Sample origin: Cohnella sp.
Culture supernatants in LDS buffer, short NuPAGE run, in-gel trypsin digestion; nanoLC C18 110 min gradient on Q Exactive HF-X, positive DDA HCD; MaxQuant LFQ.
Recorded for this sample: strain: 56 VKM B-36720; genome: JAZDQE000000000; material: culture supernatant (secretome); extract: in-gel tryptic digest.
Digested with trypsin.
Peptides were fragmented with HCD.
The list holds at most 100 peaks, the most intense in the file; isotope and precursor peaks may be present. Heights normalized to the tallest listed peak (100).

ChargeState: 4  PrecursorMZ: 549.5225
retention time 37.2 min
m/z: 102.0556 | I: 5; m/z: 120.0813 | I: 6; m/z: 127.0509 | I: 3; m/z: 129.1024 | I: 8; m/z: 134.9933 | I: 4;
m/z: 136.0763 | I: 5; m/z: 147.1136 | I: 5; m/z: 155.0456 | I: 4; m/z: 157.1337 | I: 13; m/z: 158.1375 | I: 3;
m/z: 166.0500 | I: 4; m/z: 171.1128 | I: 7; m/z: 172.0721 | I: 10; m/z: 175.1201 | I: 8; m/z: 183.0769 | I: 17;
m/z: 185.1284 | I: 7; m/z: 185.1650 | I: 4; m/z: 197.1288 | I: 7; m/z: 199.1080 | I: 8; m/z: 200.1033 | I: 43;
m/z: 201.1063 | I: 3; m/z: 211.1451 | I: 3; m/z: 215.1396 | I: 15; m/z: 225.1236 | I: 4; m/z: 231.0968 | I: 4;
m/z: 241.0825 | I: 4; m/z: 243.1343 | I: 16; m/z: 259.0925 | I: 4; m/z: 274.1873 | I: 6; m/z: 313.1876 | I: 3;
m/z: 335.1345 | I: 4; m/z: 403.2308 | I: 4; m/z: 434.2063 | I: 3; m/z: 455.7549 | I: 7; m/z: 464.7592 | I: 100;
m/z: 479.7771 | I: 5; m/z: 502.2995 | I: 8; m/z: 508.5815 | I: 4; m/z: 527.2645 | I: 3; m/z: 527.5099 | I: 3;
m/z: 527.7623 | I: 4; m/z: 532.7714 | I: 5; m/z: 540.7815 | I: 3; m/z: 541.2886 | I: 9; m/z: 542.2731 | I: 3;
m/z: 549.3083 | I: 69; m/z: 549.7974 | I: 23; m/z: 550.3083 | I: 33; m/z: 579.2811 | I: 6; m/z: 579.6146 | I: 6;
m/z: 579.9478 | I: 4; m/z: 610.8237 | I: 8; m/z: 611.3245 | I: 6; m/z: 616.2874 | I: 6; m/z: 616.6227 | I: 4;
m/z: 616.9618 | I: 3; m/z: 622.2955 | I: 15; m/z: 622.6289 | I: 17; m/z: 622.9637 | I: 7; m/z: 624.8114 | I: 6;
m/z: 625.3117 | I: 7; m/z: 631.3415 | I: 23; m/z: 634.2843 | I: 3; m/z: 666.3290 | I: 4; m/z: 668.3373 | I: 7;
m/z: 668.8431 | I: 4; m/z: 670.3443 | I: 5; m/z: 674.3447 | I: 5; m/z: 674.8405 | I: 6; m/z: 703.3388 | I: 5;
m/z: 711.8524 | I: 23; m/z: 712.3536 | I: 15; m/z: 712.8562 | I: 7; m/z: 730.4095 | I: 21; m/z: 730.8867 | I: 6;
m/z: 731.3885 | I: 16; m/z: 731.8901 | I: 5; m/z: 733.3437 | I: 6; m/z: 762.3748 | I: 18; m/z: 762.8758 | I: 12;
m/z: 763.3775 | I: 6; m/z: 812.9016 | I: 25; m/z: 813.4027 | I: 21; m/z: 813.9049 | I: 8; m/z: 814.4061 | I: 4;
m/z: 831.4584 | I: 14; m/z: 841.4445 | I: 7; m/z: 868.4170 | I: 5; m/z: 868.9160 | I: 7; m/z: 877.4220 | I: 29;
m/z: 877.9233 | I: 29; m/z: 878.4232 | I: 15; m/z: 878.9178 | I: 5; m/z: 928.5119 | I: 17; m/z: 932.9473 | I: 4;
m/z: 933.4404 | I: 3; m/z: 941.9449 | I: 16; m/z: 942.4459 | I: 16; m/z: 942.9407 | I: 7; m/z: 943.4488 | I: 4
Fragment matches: 102.0556 (Imm-E), 120.0813 (Imm-F), 175.1201 (y1), 183.0769 (b2-17), 200.1033 (b2), 201.1063 (b2 iso1), 313.1876 (b3), 479.7771 (y7^2), 542.2731 (y13^3), 610.8237 (y9^2), 611.3245 (y9^2 iso1), 668.3373 (y10^2), 668.8431 (y10^2 iso1), 703.3388 (y11-17^2), 711.8524 (y11^2), 712.3536 (y11^2 iso1), 712.8562 (y11^2 iso2), 762.3748 (y12^2), 762.8758 (y12^2 iso1), 763.3775 (y12^2 iso2), 812.9016 (y13^2), 813.4027 (y13^2 iso1), 813.9049 (y13^2 iso2), 814.4061 (y13^2 iso3), 868.4170 (y14-18^2), 868.9160 (y14-17^2), 877.4220 (y14^2), 877.9233 (y14^2 iso1), 878.4232 (y14^2 iso2), 878.9178 (y14^2 iso3), 932.9473 (y15-18^2), 941.9449 (y15^2), 942.4459 (y15^2 iso1), 942.9407 (y15^2 iso2), 943.4488 (y15^2 iso3)
Proposed peptide: AQIEETTSDFDREKLQER, confident
Formula: C91H147N27O36
Explained intensity: 38%
Backbone bonds with an ion: 10 of 17
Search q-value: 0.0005
Neutral mass: 2194.061 Da